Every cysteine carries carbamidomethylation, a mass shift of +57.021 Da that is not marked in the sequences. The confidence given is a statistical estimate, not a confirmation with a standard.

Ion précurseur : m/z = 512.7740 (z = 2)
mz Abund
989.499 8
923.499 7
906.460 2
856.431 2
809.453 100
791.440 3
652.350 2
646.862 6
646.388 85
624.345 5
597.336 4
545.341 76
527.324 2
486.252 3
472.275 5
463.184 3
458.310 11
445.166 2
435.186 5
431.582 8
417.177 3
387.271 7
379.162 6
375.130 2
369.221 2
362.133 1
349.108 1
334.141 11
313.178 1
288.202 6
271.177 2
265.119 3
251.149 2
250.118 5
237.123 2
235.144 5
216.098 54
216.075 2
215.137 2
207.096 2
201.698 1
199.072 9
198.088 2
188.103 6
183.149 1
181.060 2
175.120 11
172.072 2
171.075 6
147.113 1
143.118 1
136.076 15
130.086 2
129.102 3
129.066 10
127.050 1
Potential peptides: {"TNYTSAVLR": "99%"}
Modified residues: none | Elemental formula: C44H73N13O15 | Matched intensity: 78% | Backbone bonds with an ion: 8 of 8 | Protein match: asparagine--tRNA ligase (LOC113502976, A0A7E5WIF4) | Taxon: Trichoplusia ni | Residues whose order the peaks leave open: none
Interpreted peaks: y7 809.453, y6 646.388, y5 545.341, b2 216.098, Y immonium 136.076, y4 458.310, y1 175.120, b2-NH3 199.072, y3 387.271, y8 923.499, b3 379.162, a2 188.103, y2 288.202, internal-YT 265.119, y7-H2O 791.440, b4-NH3 463.184, internal-YT-CO 237.123, b2-H2O 198.088, y8-NH3 906.460, y2-NH3 271.177, y5-H2O 527.324, b3-NH3 362.133

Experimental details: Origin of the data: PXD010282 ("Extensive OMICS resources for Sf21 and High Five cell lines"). Species listed for the study: Spodoptera frugiperda and Trichoplusia ni. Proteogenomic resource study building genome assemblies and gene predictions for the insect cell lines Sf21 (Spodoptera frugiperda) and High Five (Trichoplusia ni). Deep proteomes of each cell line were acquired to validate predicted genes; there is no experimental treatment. Sample conditions: strain: High Five; material: cells; extract: tryptic peptides, high pH reversed-phase prefractionated; method: MaxQuant Andromeda peak list, HCD FTMS. Protein digestion was performed with trypsin. Where isotope peaks gave a fragment's charge, it was converted to its singly charged m/z.